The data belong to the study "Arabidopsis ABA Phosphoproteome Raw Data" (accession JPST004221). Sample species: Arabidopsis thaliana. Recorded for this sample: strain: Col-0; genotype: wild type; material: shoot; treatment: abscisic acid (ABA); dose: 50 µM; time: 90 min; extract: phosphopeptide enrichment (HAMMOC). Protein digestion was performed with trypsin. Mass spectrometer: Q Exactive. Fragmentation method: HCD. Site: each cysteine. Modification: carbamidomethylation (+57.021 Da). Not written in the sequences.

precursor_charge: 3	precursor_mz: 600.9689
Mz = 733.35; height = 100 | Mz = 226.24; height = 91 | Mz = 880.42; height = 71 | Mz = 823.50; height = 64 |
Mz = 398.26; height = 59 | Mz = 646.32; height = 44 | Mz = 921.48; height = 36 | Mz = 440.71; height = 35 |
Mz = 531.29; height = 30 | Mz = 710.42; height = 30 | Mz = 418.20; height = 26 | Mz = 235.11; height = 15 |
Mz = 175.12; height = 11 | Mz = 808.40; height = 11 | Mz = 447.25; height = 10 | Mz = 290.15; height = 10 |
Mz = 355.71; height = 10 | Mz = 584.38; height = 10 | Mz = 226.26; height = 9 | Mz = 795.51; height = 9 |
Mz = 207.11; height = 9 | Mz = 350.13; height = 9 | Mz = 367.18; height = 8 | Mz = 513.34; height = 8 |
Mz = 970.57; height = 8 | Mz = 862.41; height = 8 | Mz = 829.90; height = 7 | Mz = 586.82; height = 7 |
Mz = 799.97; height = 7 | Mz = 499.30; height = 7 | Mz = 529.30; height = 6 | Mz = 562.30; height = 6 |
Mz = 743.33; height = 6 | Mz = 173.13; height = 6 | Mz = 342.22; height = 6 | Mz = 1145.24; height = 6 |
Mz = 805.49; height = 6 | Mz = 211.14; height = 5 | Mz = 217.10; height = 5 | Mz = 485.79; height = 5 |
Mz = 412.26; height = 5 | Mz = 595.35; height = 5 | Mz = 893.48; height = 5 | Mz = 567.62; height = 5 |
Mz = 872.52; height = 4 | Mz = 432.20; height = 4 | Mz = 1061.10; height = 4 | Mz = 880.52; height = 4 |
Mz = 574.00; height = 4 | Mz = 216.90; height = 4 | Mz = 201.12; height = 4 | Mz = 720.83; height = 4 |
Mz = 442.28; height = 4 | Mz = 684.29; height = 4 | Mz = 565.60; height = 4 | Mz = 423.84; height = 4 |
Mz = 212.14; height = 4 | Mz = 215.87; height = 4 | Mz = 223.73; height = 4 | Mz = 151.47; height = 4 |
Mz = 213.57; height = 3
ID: KLGTLAS[Phospho]GIFSDIQDR
Conf.: near certain, 99%
Modifications: phosphorylation on S7 | Elemental formula: C75H126N21O28P | Calculated mass: 1799.8819 Da | Explained intensity: 65% | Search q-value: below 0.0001 | Neutral mass: 1799.885 Da | Order taken from the database: K1-L5, S7-G8
Ion assignments:
m/z 175.12: y1
m/z 207.11: int FS-CO
m/z 217.10: int FS-H2O
m/z 235.11: int FS
m/z 290.15: y2
m/z 350.13: int FSD
m/z 355.71: b8-H3PO4^2
m/z 367.18: y6^2
m/z 412.26: b9-H3PO4^2
m/z 418.20: y3
m/z 432.20: y7-NH3^2
m/z 440.71: y7^2
m/z 485.79: b10-H3PO4^2
m/z 513.34: b5
m/z 529.30: b11-H3PO4^2
m/z 531.29: y4
m/z 584.38: b6
m/z 586.82: b12-H3PO4^2
m/z 646.32: y5
m/z 710.42: b8-H3PO4
m/z 733.35: y6
m/z 808.40: b8
m/z 823.50: b9-H3PO4
m/z 862.41: y7-H2O
m/z 880.42: y7
m/z 893.48: a9
m/z 921.48: b9
m/z 970.57: b10-H3PO4